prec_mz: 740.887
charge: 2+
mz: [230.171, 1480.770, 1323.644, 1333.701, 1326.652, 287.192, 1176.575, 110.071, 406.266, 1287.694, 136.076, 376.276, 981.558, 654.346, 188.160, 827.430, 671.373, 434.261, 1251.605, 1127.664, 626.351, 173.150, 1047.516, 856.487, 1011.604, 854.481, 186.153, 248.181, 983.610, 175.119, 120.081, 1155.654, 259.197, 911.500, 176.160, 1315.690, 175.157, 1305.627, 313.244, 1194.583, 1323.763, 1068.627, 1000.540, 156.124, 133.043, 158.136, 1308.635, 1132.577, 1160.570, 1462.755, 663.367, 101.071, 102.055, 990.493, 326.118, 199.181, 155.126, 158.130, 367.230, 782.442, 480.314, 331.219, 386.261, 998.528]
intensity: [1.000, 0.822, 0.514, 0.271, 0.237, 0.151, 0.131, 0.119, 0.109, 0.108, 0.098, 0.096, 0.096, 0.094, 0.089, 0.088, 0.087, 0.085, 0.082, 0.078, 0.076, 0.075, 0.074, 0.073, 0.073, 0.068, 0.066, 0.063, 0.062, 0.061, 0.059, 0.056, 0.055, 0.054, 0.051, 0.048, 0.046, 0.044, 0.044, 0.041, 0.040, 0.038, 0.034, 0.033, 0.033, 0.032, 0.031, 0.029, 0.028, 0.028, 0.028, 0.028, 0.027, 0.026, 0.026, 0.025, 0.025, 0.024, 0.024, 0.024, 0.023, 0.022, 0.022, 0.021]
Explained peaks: 326.118 y2, 827.430 y5, 990.493 y6, 1047.516 y7, 1194.583 y8, 287.192 b1, 434.261 b2, 654.346 b4, 1011.604 b5, 1068.627 b6, 1155.654 b7, 1315.690 b8, 1176.575 y8-H2O, 259.197 a1, 406.266 a2, 626.351 a4, 983.610 a5, 1127.664 a7, 1287.694 a8, 1480.770 precursor, 120.081 immonium F, 133.043 immonium C(cam), 136.076 immonium Y, 230.171 tag ion
Potential peptides:
1) (+229.16)-GFGYK(+229.16)GSC(+57.02)F (almost certain, 99%)
Modifications: a TMT 6/10/11-plex tag on the N-terminus, a TMT 6/10/11-plex tag on K5 and carbamidomethylation on C8
Formula: C63[13C]8H103N13[15N]2O17S
Monoisotopic mass: 1479.7586 Da
Share of listed intensity explained: 55%
Bond coverage: 8 of 8
Species: Homo sapiens
Observed mass: 1479.759 Da
Specificity: one end was not made by the enzyme
Residues the ladder does not order: none

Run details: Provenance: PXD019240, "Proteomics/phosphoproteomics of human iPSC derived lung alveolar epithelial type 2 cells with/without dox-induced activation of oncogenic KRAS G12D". In terms of species, the sample is from Homo sapiens. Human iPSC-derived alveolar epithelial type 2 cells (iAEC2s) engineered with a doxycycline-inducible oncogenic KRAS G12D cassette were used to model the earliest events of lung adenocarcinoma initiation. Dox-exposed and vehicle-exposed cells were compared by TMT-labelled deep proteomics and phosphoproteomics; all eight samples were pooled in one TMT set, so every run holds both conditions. Conditions of this sample: strain: iPSC line with NKX2-1 GFP and SFTPC tdTomato reporters; material: iPSC-derived alveolar epithelial type 2 cells; genotype: doxycycline-inducible KRAS G12D in AAVS1; extract: whole proteome; tmt mix: doxycycline vs vehicle. Protein cleavage by trypsin. Spectra from Q Exactive HF-X. Fragment m/z values are singly charged equivalents where a charge could be assigned, and as recorded otherwise.